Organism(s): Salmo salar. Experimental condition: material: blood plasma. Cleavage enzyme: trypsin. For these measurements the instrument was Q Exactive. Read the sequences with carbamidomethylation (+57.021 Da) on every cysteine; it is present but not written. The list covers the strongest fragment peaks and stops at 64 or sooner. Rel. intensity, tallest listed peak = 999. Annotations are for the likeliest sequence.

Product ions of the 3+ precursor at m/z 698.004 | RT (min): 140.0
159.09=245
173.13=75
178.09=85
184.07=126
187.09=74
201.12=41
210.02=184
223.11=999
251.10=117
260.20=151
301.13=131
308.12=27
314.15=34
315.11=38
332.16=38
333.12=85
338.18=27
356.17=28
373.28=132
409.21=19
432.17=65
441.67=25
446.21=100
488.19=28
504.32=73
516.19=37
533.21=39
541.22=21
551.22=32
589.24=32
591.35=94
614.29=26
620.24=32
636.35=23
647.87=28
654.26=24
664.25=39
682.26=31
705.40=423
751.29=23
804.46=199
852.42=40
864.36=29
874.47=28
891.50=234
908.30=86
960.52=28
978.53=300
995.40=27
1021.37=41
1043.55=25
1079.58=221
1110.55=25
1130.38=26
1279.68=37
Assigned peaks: 260.20 (y2 +LK), 373.28 (y3 +L), 504.32 (y4 +M), 591.35 (y5 +S), 705.40 (y6 +N), 804.46 (y7 +V), 891.50 (y8 +S), 978.53 (y9 +S), 1079.58 (y10 +T), 1279.68 (y12 +SL), 251.10 (b2 +SY), 308.12 (b3 +G), 551.22 (b5 +GW), 682.26 (b6 +M), 874.47 (y8-NH3), 960.52 (y9-H2O), 533.21 (b5-H2O), 664.25 (b6-H2O), 223.11 (a2), 173.13 (int. SL-CO), 201.12 (int. SL), 301.13 (int. GGW), 314.15 (int. MSL-H2O), 315.11 (int. NSM-H2O), 332.16 (int. MSL), 333.12 (int. NSM), 432.17 (int. GGWM), 446.21 (int. NSML), 159.09 (imm(W))
Leading candidate: SYGGWMMSLTSSVNSMLLK (prob. 0.99)
Formula: C91H146N22O28S3
Explained intensity: 78%
Backbone bonds with an ion: 14 of 18